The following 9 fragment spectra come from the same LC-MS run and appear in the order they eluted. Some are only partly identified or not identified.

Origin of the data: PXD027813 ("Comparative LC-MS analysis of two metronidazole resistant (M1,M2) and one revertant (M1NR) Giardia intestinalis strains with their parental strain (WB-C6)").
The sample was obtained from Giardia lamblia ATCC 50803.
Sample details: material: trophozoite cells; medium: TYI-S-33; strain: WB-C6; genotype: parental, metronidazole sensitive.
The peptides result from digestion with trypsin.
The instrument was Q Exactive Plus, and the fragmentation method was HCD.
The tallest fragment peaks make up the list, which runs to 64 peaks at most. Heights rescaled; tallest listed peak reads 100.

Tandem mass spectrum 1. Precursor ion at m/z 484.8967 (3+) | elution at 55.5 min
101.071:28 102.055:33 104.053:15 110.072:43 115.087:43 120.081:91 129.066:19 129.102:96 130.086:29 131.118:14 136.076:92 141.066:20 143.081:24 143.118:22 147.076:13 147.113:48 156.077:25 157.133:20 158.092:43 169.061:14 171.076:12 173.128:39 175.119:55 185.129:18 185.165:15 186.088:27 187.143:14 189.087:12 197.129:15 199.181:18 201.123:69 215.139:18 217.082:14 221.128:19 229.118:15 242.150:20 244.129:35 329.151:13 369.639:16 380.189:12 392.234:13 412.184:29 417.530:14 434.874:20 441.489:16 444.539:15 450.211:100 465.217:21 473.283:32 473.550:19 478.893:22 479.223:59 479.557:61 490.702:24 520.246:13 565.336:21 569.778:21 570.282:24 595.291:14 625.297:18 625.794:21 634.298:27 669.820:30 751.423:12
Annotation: 101.071 is immonium Q, 102.055 is immonium E, 158.092 is a2, 169.061 is b2-NH3, 175.119 is y1, 186.088 is b2, 380.189 is y10 3+, 473.283 is y4, 478.893 is parent-H2O 3+, 479.223 is parent-NH3 3+, 479.557 is parent-NH3 3+ M+1, 520.246 is y9 2+, 569.778 is y10 2+, 570.282 is y10 2+ M+1, 625.297 is y11-H2O 2+, 625.794 is y11-NH3 2+, 634.298 is y11 2+, 669.820 is y12 2+
Top hit: NAEVSAQIEALNR and a calcium ion in place of two protons (+37.947 Da), position not fixed by the fragments (90%)
Measured neutral mass: 1451.668 Da

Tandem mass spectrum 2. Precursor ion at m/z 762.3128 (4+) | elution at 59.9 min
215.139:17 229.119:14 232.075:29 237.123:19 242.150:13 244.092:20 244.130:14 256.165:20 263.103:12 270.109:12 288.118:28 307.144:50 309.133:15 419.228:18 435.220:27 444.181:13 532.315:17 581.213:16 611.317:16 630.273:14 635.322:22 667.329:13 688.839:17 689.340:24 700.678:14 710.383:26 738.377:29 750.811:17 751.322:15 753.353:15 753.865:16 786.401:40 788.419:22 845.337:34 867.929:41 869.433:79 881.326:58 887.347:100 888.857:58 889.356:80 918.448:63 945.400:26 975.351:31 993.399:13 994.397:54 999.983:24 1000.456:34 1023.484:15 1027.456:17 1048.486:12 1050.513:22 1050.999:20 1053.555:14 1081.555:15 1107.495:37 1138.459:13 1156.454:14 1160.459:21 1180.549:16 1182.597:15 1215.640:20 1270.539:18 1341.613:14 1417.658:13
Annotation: 232.075 is b2, 307.144 is y2, 444.181 is y7 2+, 581.213 is int(PC[Carbamidomethyl]HAD), 630.273 is y5, 750.811 is y12-NH3 2+, 845.337 is y14 2+, 887.347 is y7, 888.857 is y15 2+, 889.356 is y15 2+ M+1, 945.400 is y16 2+, 975.351 is b9-H2O, 1156.454 is b10, 1160.459 is y9
Top hit: AC[Carbamidomethyl]SLC[Carbamidomethyl]QDGTYLSGDQTQC[Carbamidomethyl]LPC[Carbamidomethyl]HADC[Carbamidomethyl]K selected as M+1 (90%)
Matched intensity: 31% | Measured neutral mass: 3045.222 Da (M+1 peak) | Order taken from the database: A1-C2, S3-Y10, G13-Q17, C18-L19, P20-C21, H22-D24, C25-K26

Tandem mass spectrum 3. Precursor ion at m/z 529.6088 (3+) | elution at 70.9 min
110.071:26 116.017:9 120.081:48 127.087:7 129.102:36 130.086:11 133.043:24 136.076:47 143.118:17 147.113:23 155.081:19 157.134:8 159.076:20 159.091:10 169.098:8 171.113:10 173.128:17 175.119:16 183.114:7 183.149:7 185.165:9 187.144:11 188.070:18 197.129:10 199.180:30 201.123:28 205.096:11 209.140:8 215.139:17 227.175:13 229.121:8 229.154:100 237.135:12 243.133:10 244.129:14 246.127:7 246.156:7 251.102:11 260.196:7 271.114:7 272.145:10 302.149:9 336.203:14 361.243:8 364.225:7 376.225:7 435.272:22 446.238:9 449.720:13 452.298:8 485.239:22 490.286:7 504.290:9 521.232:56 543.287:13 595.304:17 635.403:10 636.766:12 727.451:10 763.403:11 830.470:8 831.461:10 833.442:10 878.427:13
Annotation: 110.071 is immonium H, 129.102 is y1-H2O, 130.086 is y1-NH3, 133.043 is immonium C(cam), 147.113 is y1, 209.140 is a2, 237.135 is b2, 260.196 is y2, 336.203 is b3, 361.243 is y3, 435.272 is b4, 490.286 is y4, 595.304 is b5, 763.403 is y6, 878.427 is y7
Top hit: HVVVC[Carbamidomethyl]LDC[Carbamidomethyl]LETLK selected as M+1 (99%)
Matched intensity: 23% | Measured neutral mass: 1585.805 Da (M+1 peak) | Order taken from the database: H1-V2, C8-L9

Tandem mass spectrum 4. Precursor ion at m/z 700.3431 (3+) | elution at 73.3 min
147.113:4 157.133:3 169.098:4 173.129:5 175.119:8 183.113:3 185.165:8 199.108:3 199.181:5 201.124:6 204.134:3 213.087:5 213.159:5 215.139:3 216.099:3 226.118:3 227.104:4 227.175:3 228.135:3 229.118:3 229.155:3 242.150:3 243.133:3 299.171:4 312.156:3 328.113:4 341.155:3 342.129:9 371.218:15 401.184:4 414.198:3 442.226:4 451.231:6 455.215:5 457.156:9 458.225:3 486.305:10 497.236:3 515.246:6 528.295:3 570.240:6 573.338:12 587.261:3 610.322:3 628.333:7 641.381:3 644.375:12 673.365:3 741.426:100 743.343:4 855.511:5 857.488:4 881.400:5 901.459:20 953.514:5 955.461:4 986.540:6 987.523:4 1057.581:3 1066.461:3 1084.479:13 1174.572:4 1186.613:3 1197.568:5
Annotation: 169.098 is int(PA), 173.129 is a2, 175.119 is y1, 183.113 is b2-H2O, 199.108 is int(PT), 201.124 is b2, 213.087 is int(DP), 215.139 is int(TL), 229.118 is int(ID), 243.133 is int(EL), 299.171 is int(QGI), 312.156 is b3-H2O, 328.113 is int(DPD), 342.129 is int(PDE), 371.218 is y7 2+, 414.198 is int(QGID), 442.226 is y8-H2O 2+, 451.231 is y8 2+, 455.215 is int(PDEL), 457.156 is int(DPDE), 458.225 is b4, 486.305 is y4, 497.236 is b5-H2O, 515.246 is b5, 573.338 is y5, 610.322 is b6-H2O, 628.333 is b6, 644.375 is y6, 741.426 is y7, 901.459 is y8, 1066.461 is b10-H2O, 1084.479 is b10, 1197.568 is b11
Top hit: ISEQGIDPDELC[Carbamidomethyl]PASPTLR selected as M+1 (99%)
Matched intensity: 71% | Measured neutral mass: 2098.007 Da (M+1 peak) | Order taken from the database: I1-S2, E3-Q4, D7-E10, P16-L18

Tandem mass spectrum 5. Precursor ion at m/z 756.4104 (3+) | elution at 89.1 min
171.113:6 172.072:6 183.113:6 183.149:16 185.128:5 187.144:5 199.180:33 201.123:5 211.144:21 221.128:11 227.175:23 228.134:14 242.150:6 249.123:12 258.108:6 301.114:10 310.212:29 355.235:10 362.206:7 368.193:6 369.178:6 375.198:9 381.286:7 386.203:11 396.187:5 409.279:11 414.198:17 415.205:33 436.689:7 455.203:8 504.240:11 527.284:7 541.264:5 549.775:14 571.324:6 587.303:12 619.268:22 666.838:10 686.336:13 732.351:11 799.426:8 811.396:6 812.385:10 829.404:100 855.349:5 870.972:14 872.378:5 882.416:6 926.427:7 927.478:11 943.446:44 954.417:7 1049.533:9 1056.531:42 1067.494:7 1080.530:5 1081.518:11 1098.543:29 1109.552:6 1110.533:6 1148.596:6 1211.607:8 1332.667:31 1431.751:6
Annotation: 171.113 is b2, 228.134 is b3, 386.203 is a5, 396.187 is b5-H2O, 414.198 is b5, 527.284 is b6, 587.303 is y5, 666.838 is y11 2+, 870.972 is y15 2+, 1332.667 is y11
Top hit: IGGDALPLVVPDEYKIPDEVK (90%)
Mass error: -0.1 ppm | Matched intensity: 15% | Measured neutral mass: 2266.209 Da | Termini: one end was not made by the enzyme | Order taken from the database: I1-G2, D4-A5, P7-V10, P11-I16, P17-K21
Probable co-eluting peptide: LLQKSDLQNGILNPLDENGGK (3+), giving 227.175 is b2, 355.235 is b3, 375.198 is y4, 504.240 is y5, 619.268 is y6, 732.351 is y7, 829.404 is y8, 943.446 is y9, 1056.531 is y10

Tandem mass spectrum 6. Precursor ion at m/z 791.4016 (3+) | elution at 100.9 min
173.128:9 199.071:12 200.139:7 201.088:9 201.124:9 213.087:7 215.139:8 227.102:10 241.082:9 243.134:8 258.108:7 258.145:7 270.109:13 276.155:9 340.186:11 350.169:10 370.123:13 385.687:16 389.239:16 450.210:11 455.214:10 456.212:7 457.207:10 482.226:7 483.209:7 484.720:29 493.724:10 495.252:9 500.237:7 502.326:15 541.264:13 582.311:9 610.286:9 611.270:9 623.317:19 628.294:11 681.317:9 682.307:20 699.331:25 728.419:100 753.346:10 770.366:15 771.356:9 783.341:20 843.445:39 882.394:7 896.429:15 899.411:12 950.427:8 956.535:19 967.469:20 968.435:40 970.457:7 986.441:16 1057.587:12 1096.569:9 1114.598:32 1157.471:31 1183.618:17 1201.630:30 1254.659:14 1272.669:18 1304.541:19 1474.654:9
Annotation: 173.128 is int(SL-CO), 201.088 is int(AE), 201.124 is int(SL), 213.087 is int(DP), 215.139 is int(TL), 227.102 is int(PE), 241.082 is b2-NH3, 243.134 is int(EL), 258.108 is b2, 258.145 is y2-H2O, 276.155 is y2, 340.186 is int(PEL), 370.123 is b3-NH3, 389.239 is y3, 455.214 is int(LDPE), 482.226 is b4-H2O, 483.209 is b4-NH3, 500.237 is b4, 502.326 is y4, 582.311 is int(PELLE), 610.286 is b5-H2O, 611.270 is b5-NH3, 628.294 is b5, 681.317 is b6-H2O, 682.307 is b6-NH3, 699.331 is b6, 728.419 is y6, 753.346 is b7-NH3, 770.366 is b7, 843.445 is y7, 899.411 is b8, 956.535 is y8, 968.435 is b9-H2O, 986.441 is b9, 1057.587 is y9, 1114.598 is y10, 1183.618 is y11-H2O, 1201.630 is y11, 1254.659 is y12-H2O, 1272.669 is y12
Top hit: QEELQAAESLASGTLDPELLEK selected as M+1 (99%)
Matched intensity: 67% | Measured neutral mass: 2371.183 Da (M+1 peak) | Order taken from the database: Q1-E2, E3-L4, P17-E18, E21-K22

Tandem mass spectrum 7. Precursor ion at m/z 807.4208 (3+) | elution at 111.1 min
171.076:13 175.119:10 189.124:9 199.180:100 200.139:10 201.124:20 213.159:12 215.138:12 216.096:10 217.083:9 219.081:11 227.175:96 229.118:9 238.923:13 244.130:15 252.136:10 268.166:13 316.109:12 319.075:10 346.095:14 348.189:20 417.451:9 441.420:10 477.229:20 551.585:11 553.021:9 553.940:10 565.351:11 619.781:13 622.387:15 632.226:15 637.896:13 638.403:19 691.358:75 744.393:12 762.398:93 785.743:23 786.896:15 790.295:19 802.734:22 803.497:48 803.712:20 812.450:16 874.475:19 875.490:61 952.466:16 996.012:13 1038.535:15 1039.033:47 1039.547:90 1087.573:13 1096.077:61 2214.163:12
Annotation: 199.180 is a2, 227.175 is b2, 348.189 is y3, 477.229 is y4, 691.358 is y6, 744.393 is y7-H2O, 762.398 is y7, 786.896 is y14-NH3 2+, 812.450 is b9-H2O, 875.490 is y8
Top hit: LLATSSGSLLDDEELIATLENSK selected as M+1 (90%)
Matched intensity: 40% | Measured neutral mass: 2419.241 Da (M+1 peak) | Order taken from the database: A3-L15, T18-L19, N21-K23

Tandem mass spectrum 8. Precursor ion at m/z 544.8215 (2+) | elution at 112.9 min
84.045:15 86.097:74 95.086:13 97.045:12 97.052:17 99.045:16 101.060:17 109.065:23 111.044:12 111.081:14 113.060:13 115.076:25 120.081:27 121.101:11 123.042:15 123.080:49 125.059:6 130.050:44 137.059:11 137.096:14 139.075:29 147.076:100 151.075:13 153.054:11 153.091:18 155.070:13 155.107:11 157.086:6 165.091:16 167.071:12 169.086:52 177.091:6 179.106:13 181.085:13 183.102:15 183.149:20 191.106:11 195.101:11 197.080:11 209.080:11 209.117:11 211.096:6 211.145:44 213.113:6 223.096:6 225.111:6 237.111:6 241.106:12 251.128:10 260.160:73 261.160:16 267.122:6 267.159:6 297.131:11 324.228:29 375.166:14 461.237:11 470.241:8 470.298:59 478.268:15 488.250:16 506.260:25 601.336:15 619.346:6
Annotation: 84.045 is immonium Q-NH3, 86.097 is immonium L/I, 120.081 is immonium F, 130.050 is y1-NH3, 147.076 is y1, 260.160 is y2, 324.228 is int(LIP), 375.166 is b4-H2O, 470.298 is y4, 478.268 is a5, 488.250 is b5-H2O, 506.260 is b5, 601.336 is b6-H2O, 619.346 is b6
Top hit: TGSFLIPILQ (75%)
Measured neutral mass: 1087.628 Da

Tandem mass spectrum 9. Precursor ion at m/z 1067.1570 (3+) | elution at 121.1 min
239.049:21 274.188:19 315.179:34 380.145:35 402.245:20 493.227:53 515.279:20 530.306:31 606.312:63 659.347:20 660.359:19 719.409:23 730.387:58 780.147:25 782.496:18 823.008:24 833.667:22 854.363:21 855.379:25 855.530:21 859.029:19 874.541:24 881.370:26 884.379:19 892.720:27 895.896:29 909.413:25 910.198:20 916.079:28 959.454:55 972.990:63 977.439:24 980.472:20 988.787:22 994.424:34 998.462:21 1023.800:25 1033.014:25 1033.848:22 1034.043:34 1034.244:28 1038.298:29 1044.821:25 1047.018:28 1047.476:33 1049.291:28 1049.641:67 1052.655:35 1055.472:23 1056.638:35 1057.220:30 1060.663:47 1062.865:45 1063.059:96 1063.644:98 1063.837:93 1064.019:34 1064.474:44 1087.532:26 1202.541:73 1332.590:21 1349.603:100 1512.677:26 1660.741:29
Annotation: 274.188 is y2, 380.145 is b3, 402.245 is y3, 493.227 is b4, 530.306 is y4, 606.312 is b5, 659.347 is y5, 719.409 is b6, 730.387 is y6, 959.454 is y8, 1087.532 is y9, 1202.541 is y10, 1332.590 is y11-NH3, 1349.603 is y11, 1512.677 is y12
Top hit: TDYLLINIDDEYAFYFDQNDAEQQVR selected as M+1 (99%)
Matched intensity: 28% | Measured neutral mass: 3198.449 Da (M+1 peak) | Order taken from the database: T1-Y3, N7-F14, N19-D20, V25-R26